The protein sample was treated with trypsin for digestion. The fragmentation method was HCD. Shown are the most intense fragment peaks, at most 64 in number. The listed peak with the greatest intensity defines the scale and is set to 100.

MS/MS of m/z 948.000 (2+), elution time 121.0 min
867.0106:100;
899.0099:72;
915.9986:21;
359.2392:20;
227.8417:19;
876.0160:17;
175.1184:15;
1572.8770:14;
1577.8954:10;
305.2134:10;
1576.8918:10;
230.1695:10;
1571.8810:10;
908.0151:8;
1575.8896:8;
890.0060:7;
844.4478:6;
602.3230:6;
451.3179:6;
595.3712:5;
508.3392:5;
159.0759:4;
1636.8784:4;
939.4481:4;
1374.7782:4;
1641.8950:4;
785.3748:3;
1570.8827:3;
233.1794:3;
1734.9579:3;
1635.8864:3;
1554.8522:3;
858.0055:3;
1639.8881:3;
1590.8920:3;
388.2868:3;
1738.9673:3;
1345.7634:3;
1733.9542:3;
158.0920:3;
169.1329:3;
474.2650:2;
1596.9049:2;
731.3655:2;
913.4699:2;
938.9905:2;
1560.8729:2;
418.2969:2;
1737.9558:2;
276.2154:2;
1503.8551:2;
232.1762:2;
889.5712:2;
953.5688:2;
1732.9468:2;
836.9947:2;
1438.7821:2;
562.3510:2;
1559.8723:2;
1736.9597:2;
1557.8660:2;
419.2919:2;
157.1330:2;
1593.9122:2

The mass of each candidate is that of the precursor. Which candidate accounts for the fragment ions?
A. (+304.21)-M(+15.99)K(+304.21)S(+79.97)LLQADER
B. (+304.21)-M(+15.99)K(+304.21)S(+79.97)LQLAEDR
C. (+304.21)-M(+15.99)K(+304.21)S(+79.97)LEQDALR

Candidate C. b and y ions matched to peaks: 3 for A, 3 for B and 6 for C.

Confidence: 99%
What each peak is:
mz,ion
158.0920,y1-NH3
175.1184,y1
305.2134,whole tag
359.2392,y3
474.2650,y4
602.3230,y5
731.3655,y6
844.4478,y7
899.0099,precursor-H3PO4++
913.4699,y8-H3PO4
915.9986,precursor-CH4SO++
938.9905,precursor-H2O++
953.5688,b3-H3PO4
1345.7634,y9-H3PO4
1438.7821,b7-H3PO4